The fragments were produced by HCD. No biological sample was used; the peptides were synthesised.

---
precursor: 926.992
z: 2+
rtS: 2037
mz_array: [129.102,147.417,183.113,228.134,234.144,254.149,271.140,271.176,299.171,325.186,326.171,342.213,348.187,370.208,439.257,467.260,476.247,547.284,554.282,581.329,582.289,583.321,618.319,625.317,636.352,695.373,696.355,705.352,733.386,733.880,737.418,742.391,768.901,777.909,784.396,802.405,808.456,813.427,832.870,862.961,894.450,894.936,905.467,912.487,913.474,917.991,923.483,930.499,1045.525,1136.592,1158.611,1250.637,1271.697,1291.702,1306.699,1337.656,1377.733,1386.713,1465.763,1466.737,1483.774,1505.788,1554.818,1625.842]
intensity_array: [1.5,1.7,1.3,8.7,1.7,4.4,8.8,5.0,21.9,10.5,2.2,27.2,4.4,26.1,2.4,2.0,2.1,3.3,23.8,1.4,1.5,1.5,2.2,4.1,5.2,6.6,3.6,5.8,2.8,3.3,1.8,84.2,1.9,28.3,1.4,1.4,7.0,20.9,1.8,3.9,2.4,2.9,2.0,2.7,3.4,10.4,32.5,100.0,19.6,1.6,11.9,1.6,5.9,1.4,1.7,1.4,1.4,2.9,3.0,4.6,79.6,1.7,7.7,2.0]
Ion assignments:
mz,ion
129.102,y1-H2O
228.134,b3
234.144,y2
271.140,int. AAQ
271.176,a4
299.171,b4
326.171,int. PDL
342.213,a5
348.187,y3
370.208,b5
439.257,int. PDLL
467.260,b6
476.247,y4
547.284,y5
554.282,int. PDLLD
582.289,b7
583.321,int. PKSAAQ
618.319,y6
636.352,y12(2+)
695.373,b8
705.352,y7
733.386,y14-H2O(2+)
733.880,y14-NH3(2+)
742.391,y14(2+)
768.901,y15-H2O(2+)
777.909,y15(2+)
808.456,b9
813.427,y16(2+)
862.961,y17(2+)
905.467,b10-H2O
912.487,y9-H2O
913.474,y9-NH3
917.991,parent-H2O(2+)
923.483,b10
930.499,y9
1045.525,y10
1158.611,y11
1271.697,y12
1306.699,b14
1377.733,b15
1386.713,y13
1465.763,y14-H2O
1466.737,y14-NH3
1483.774,y14
1505.788,b16
1554.818,y15
1625.842,y16
Candidate sequences:
#1 AGVAAPDLLDPKSAAQNSK	very high
PTMs: none; Elemental formula: C79H133N23O28; Calculated mass: 1851.9690 Da; Backbone bonds with an ion: 15 of 18; Precursor neutral mass: 1851.969 Da